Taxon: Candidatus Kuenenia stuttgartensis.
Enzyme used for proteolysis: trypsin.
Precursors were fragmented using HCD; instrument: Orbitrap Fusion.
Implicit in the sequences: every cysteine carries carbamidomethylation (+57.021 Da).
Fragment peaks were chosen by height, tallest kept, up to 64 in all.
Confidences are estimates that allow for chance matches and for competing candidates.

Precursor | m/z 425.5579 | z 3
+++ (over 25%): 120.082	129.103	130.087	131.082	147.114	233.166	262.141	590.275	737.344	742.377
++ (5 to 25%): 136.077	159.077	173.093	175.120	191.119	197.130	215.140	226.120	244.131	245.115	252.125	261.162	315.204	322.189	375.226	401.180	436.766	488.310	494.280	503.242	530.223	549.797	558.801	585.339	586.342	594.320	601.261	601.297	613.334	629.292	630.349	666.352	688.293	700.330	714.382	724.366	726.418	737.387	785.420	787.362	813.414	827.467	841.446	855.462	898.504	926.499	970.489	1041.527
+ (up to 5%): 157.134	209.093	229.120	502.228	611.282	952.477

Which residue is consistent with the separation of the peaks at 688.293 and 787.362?
Gap 99.069: valine (V), residue mass 99.068.

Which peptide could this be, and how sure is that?
SAEDREVLLDK
Conf.: 0.99

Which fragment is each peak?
[(129.103, "y_1-H2O"), (130.087, "y_1-NH3"), (131.082, "a_2"), (147.114, "y_1"), (159.077, "b_2"), (244.131, "y_2-H2O"), (245.115, "y_2-NH3"), (262.141, "y_2"), (375.226, "y_3"), (401.180, "int. EDR"), (436.766, "y_7(2+)"), (488.310, "y_4"), (494.280, "y_8(2+)"), (530.223, "int. EDRE"), (549.797, "y_9-H2O(2+)"), (558.801, "y_9(2+)"), (594.320, "y_10(2+)"), (688.293, "b_6"), (787.362, "b_7")]